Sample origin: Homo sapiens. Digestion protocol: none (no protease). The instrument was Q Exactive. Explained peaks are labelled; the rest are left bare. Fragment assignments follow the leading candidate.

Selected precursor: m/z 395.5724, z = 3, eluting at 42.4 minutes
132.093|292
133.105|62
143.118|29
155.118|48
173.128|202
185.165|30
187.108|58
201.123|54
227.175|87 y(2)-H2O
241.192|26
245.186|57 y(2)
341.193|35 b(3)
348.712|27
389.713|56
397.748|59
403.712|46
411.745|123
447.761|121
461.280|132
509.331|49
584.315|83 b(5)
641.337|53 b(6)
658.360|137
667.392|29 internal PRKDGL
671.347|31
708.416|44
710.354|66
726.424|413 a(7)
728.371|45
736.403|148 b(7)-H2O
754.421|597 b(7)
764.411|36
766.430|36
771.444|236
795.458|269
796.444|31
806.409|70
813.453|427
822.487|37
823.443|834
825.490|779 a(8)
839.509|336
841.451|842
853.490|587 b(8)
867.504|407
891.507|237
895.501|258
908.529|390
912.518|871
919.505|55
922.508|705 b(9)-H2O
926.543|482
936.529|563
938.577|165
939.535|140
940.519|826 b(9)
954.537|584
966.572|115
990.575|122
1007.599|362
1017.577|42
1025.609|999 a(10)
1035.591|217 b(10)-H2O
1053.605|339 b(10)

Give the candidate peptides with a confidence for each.
SPRKDGLVSLL, probability 0.99